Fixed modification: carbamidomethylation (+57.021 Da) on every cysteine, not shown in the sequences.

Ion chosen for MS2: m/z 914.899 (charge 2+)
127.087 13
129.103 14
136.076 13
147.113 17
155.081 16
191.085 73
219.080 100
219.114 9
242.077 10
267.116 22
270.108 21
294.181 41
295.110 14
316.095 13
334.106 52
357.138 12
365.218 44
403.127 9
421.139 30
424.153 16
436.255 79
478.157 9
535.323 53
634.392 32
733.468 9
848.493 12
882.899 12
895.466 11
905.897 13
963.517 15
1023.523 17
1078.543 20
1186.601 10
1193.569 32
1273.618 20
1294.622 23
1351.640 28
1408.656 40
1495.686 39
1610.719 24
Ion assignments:
* 147.113 = y1 +K
* 294.181 = y2 +F
* 365.218 = y3 +A
* 436.255 = y4 +A
* 535.323 = y5 +V
* 634.392 = y6 +V
* 848.493 = y8 +DV
* 963.517 = y9 +D
* 1078.543 = y10 +D
* 1193.569 = y11 +D
* 1294.622 = y12 +T
* 1351.640 = y13 +G
* 1408.656 = y14 +G
* 1495.686 = y15 +S
* 1610.719 = y16 +D
* 219.080 = b2 +M(ox)A
* 334.106 = b3 +D
* 421.139 = b4 +S
* 478.157 = b5 +G
* 129.103 = y1-H2O
* 155.081 = b2-CH4SO
* 270.108 = b3-CH4SO
* 316.095 = b3-H2O
* 357.138 = b4-CH4SO
* 403.127 = b4-H2O
* 191.085 = a2
* 882.899 = parent-CH4SO 2+
* 905.897 = parent-H2O 2+
* 219.114 = AF internal
Best match: M(ox)ADSGGTDDDDVVVAAFK
Certainty: 0.99
Alternatives: n/a
Modified residues: oxidation on M1; Formula: C75H117N19O32S; Calculated mass: 1827.7833 Da; Intensity explained: 85%; Cleavages seen: 15 of 17; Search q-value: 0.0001; Protein: EF-hand domain-containing protein (PSYICH_LOCUS14767, A0A9P0D530); Position in protein: 117-134; Taxon: Psylliodes chrysocephalus; Measured neutral mass: 1827.783 Da

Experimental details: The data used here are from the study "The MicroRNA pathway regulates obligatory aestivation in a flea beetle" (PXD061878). The sample originates from Psylliodes chrysocephalus. Protein cleavage by trypsin. Spectra from Q Exactive, fragmentation method HCD.